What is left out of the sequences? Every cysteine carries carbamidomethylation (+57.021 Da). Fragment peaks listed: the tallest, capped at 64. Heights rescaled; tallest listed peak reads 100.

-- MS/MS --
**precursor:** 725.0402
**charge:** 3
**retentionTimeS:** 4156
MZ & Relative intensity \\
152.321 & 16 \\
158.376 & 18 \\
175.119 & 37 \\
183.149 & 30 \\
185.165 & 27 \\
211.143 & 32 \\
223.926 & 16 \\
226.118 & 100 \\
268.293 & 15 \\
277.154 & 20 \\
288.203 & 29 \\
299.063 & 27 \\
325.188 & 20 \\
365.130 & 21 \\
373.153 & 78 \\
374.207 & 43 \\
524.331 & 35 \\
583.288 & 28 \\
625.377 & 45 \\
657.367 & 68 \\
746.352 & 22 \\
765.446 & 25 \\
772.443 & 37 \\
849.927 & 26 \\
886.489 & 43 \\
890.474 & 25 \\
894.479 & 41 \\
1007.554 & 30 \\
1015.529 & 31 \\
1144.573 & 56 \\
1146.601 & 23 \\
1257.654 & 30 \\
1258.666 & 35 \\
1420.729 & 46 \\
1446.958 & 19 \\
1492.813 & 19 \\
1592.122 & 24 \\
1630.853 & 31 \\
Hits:
1) VAPQM(ox)PLYIEENFTHVLR, 99%
Formula: C99H153N25O28S
Bonds covered: 11 of 17
Measured neutral mass: 2172.099 Da
Order taken from the database: V1-M5, P6-L7, H15-V16
Fragment assignments:
- 175.119: y1
- 288.203: y2
- 524.331: y4
- 625.377: y5
- 772.443: y6
- 886.489: y7
- 1015.529: y8
- 1144.573: y9
- 1257.654: y10
- 1420.729: y11
- 1630.853: y13
- 373.153: int. PQM(ox)
- 374.207: int. PLY
- 583.288: int. PQM(ox)PL
- 746.352: int. PQM(ox)PLY
- 1258.666: y10 iso1

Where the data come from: Proteolytic enzyme: trypsin. The measurements used Q Exactive as the mass spectrometer and HCD for fragmentation.